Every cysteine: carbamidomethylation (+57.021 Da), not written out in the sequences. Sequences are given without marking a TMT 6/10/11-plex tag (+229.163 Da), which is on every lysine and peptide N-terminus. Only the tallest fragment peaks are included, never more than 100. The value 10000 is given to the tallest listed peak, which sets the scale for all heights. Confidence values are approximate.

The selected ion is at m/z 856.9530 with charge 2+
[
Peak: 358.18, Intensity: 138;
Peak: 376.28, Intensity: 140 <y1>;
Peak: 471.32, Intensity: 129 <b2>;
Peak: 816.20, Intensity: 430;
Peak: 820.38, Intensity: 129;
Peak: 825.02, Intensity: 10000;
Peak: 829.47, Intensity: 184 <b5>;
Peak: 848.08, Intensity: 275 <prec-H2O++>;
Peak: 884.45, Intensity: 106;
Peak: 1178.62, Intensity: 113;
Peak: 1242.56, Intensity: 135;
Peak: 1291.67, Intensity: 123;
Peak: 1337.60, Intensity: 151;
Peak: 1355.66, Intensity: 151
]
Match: QLTQEM[+15.9949]MTEK [tentative, 45%] or QLTQEMM[+15.9949]TEK [tentative, 45%]
The site of the modification is ambiguous.
Source protein: Kinectin (KTN1, Q86UP2)

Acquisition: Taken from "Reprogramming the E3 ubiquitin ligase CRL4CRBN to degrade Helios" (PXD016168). Derived from Homo sapiens. Proteins were cut into peptides with trypsin. Measured on Orbitrap Fusion Lumos (CID). The fragment scans are low resolution (about ±0.5 m/z).